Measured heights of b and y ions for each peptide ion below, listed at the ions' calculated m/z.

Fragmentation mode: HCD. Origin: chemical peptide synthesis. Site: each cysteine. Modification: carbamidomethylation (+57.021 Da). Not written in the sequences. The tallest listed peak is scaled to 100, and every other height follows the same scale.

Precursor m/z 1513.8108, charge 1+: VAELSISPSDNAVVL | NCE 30
• (814.43 100) y8
• (300.16 48) b3
• (700.39 34) b7
• (500.27 34) b5
• (413.24 31) b4
• (1184.58 29) b12
• (901.46 28) y9
• (171.11 27) b2
• (613.36 12) b6
• (1283.65 9) b13

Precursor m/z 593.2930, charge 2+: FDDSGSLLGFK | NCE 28
• (923.48 100) y9
• (263.10 66) b2
• (1038.51 53) y10
• (721.42 46) y7
• (808.46 44) y8
• (351.20 31) y3
• (378.13 30) b3
• (147.11 14) y1
• (464.29 12) y4
• (664.40 9) y6
• (577.37 7) y5
• (294.18 6) y2
• (465.16 6) b4
• (519.76 3) y10(2+)

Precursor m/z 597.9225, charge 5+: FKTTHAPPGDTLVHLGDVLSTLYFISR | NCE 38
• (685.37 100) y5
• (522.30 90) y4
• (686.36 82) b6
• (375.24 45) y3
• (894.46 33) b17(2+)
• (943.99 26) b18(2+)
• (262.15 22) y2
• (596.64 22) b17(3+)
• (175.12 21) y1
• (798.45 15) y6
• (615.32 14) b5
• (751.89 10) b14(2+)
• (392.21 7) b7(2+)
• (986.53 7) y8
• (1000.53 6) b19(2+)
• (1365.72 6) b13
• (808.43 6) b15(2+)
• (276.17 5) b2
• (577.29 5) b11(2+)
• (899.50 5) y7
• (539.29 5) b15(3+)
• (308.17 5) b5(2+)
• (343.19 4) y5(2+)
• (343.68 4) b6(2+)
• (633.83 4) b12(2+)
• (629.66 4) b18(3+)
• (683.36 4) b13(2+)
• (667.36 3) b19(3+)
• (526.76 2) b10(2+)
• (1266.65 2) b12
• (261.66 2) y4(2+)
• (783.41 2) b7
• (377.22 2) b3
• (501.60 2) b14(3+)
• (836.94 2) b16(2+)
• (1052.52 2) b10

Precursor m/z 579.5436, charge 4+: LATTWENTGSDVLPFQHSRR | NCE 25
• (699.87 100) y12(2+)
• (671.35 59) y11(2+)
• (464.25 48) y7(2+)
• (570.33 43) y9(2+)
• (627.84 43) y10(2+)
• (185.13 41) b2
• (520.79 34) y8(2+)
• (750.39 34) y13(2+)
• (573.30 27) b5
• (807.41 16) y14(2+)
• (702.35 13) b6
• (500.60 10) y13(3+)
• (871.93 9) y15(2+)
• (816.39 8) b7
• (643.65 6) y16(3+)
• (309.84 5) y7(3+)
• (286.18 4) b3

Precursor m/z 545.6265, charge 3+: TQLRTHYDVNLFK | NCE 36
• (508.25 100) b8(2+)
• (614.81 71) b10(2+)
• (147.11 36) y1
• (737.41 34) b6
• (557.79 32) b9(2+)
• (294.18 28) y2
• (230.11 19) b2
• (735.40 15) y6
• (703.38 13) y11(2+)
• (620.38 13) y5
• (671.35 11) b11(2+)
• (369.21 10) b6(2+)
• (898.47 10) y7
• (1015.50 9) b8
• (600.35 8) b5
• (521.31 7) y4
• (407.27 7) y3
• (450.74 7) b7(2+)
• (900.47 6) b7
• (1228.61 5) b10
• (499.30 5) b4
• (767.41 4) y12(2+)
• (646.84 3) y10(2+)
• (343.20 2) b3
• (1114.56 1) b9
• (518.27 1) y8(2+)

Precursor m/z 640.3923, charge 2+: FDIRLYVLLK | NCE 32
• (509.34 100) y8(2+)
• (1020.59 50) b8
• (147.11 40) y1
• (907.50 33) b7
• (260.20 31) y2
• (1133.67 22) b9
• (808.44 9) b6
• (373.28 7) y3
• (404.72 3) b6(2+)
• (510.80 3) b8(2+)
• (454.26 3) b7(2+)
• (263.10 2) b2
• (532.29 2) b4
• (472.35 2) y4
• (566.86 2) y9(2+)

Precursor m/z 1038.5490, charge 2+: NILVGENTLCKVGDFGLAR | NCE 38
• (228.13 100) b2
• (563.33 87) y5
• (341.22 69) b3
• (1122.57 35) y10
• (735.38 33) y7
• (834.45 27) y8
• (175.12 22) y1
• (1636.81 21) y15
• (1235.66 21) y11
• (962.54 18) y9
• (1450.75 7) y13
• (246.16 6) y2

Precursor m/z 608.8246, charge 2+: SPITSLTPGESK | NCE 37
• (517.26 100) y5
• (185.09 36) b2
• (919.47 27) y9
• (618.31 19) y6
• (234.14 15) y2
• (818.43 14) y8
• (298.18 9) b3
• (420.21 6) y4
• (399.22 6) b4
• (1032.56 5) y10
• (731.39 5) y7
• (147.11 3) y1
• (363.19 3) y3
• (486.26 1) b5
• (565.31 1) y11(2+)
• (700.39 1) b7

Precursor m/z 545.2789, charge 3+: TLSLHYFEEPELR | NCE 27
• (710.35 100) y11(2+)
• (514.30 49) y4
• (610.29 36) y9(2+)
• (215.14 31) b2
• (257.65 29) y4(2+)
• (288.20 16) y2
• (1082.52 13) y8
• (919.45 13) y7
• (643.34 11) y5
• (766.89 11) y12(2+)
• (772.38 10) y6
• (862.45 5) b7
• (991.49 5) b8
• (175.12 4) y1
• (666.83 4) y10(2+)
• (417.25 4) y3
• (1120.53 3) b9
• (715.38 2) b6
• (496.25 2) b8(2+)
• (552.31 2) b5
• (302.17 2) b3
• (560.77 1) b9(2+)
• (1219.57 1) y9
• (358.19 1) b6(2+)
• (431.73 1) b7(2+)
• (541.76 1) y8(2+)
• (460.23 1) y7(2+)
• (276.66 1) b5(2+)
• (609.30 1) b10(2+)
• (322.17 1) y5(2+)

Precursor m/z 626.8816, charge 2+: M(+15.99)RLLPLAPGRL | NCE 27
• (626.40 100) y6
• (811.49 43) b7
• (723.45 32) y7
• (561.33 27) b10(2+)
• (836.54 18) y8
• (949.62 16) y9
• (442.28 15) y4
• (304.14 13) b2
• (513.31 10) y5
• (417.23 9) b3
• (132.10 5) y1

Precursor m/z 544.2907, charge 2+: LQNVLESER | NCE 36
• (846.43 100) y7
• (633.32 57) y5
• (242.15 36) b2
• (520.24 26) y4
• (732.39 24) y6
• (391.19 22) y3
• (175.12 18) y1
• (356.19 15) b3
• (974.49 6) y8
• (455.26 2) b4
• (304.16 2) y2
• (317.16 1) y5(2+)

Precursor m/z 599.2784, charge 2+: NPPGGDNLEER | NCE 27
• (542.26 100) y10(2+)
• (986.45 91) y9
• (493.73 83) y9(2+)
• (212.10 20) b2
• (889.40 20) y8
• (304.16 6) y2
• (660.33 5) y5
• (832.38 5) y7
• (309.16 5) b3
• (433.20 3) y3
• (175.12 3) y1
• (775.36 2) y6
• (546.29 2) y4
• (366.18 1) b4
• (894.40 1) b9
• (538.23 1) b6